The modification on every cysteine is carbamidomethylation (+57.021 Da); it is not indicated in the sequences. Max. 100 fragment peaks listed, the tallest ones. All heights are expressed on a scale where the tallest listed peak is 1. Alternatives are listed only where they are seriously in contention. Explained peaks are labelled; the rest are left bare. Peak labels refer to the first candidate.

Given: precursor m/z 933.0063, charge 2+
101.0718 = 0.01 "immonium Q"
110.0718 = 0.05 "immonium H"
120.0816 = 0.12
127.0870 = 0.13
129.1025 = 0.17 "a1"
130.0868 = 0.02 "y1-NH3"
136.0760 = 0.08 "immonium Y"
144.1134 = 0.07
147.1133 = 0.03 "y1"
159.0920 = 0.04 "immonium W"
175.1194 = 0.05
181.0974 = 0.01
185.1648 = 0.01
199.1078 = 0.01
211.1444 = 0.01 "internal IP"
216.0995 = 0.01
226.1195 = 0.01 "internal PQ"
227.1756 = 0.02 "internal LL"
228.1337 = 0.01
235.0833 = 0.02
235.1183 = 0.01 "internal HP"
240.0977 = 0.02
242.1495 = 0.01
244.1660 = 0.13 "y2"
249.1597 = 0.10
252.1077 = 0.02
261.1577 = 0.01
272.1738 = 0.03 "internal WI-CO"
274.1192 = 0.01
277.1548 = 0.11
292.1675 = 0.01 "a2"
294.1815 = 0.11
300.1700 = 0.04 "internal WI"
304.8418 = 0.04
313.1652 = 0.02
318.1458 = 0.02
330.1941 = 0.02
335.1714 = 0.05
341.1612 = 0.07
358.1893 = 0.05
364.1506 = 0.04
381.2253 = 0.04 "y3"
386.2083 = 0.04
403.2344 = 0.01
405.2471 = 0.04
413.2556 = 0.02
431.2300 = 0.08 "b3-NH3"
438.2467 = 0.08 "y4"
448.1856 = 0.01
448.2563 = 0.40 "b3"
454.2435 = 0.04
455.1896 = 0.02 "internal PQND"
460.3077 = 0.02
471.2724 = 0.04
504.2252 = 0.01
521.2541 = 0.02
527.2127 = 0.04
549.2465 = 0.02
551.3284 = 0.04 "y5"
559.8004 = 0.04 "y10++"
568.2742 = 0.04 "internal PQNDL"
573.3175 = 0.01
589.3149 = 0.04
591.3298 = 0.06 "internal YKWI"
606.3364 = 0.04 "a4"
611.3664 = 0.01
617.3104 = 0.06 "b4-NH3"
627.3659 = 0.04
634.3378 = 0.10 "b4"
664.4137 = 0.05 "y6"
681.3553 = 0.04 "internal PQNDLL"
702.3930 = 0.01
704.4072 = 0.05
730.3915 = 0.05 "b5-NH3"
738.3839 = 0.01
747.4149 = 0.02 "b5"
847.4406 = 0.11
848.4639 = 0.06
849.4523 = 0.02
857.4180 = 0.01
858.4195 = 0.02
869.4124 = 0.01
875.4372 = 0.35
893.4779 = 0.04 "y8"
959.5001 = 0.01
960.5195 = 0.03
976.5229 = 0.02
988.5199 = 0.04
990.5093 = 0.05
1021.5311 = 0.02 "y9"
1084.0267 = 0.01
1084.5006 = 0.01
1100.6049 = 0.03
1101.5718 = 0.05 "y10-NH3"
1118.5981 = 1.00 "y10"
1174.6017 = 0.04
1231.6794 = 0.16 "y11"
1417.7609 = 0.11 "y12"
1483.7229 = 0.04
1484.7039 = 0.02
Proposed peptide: [+43.0058]-LYKWIPQNDLLGHPK (confidence 65%); else [+43.0058]-LYKWLPQNDLLGHPK (confidence 30%)

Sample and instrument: Organism(s): Homo sapiens. Conditions of this sample: material: liver tissue; method: LC-MS/MS, Q Exactive HF. Peptides were produced with trypsin as the protease. Fragmentation was carried out by HCD.